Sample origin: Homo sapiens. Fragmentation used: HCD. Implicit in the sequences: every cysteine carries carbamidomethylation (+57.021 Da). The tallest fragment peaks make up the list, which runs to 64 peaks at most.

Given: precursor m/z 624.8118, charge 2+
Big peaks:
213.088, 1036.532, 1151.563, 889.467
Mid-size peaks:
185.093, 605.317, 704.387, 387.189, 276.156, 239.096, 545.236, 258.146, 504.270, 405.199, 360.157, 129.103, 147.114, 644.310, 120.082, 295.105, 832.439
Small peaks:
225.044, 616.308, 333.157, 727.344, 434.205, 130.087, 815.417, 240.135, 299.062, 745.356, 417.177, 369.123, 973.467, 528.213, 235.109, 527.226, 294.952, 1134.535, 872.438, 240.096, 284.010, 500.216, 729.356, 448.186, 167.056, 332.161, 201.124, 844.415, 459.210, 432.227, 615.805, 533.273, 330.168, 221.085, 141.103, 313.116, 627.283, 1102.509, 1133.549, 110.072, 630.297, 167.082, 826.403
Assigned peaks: F immonium (120.082) | y1-H2O (129.103) | y1-NH3 (130.087) | y1 (147.114) | a2 (185.093) | VT internal (201.124) | b2 (213.088) | y2-H2O (258.146) | y2 (276.156) | TVE internal (330.168) | a3 (332.161) | FGQ internal (333.157) | b3 (360.157) | y3-H2O (387.189) | y3 (405.199) | b4 (417.177) | FGQV internal (432.227) | DFGQ internal (448.186) | TVEE internal (459.210) | y4 (504.270) | b5-H2O (527.226) | b5-NH3 (528.213) | b5 (545.236) | y5 (605.317) | precursor-H2O²⁺ (615.805) | a6 (616.308) | b6-NH3 (627.283) | b6 (644.310) | y6 (704.387) | b7-H2O (727.344) | b7 (745.356) | y7-NH3 (815.417) | b8-H2O (826.403) | y7 (832.439) | b8 (844.415) | y8-NH3 (872.438) | y8 (889.467) | b9 (973.467) | y9 (1036.532) | b10 (1102.509) | y10-H2O (1133.549) | y10-NH3 (1134.535) | y10 (1151.563)
Assignment: PDFGQVTVEEK
Reliability: 99%
Alternatives: none
Mods: none
Molecular formula: C55H85N13O20
Calculated monoisotopic mass: 1247.6034 Da
Precursor error: +4.5 ppm
Explained intensity: 86%
Backbone bonds with an ion: 10 of 10
Source protein: Zinc finger protein 3 (ZNF3, P17036)
Organism: Homo sapiens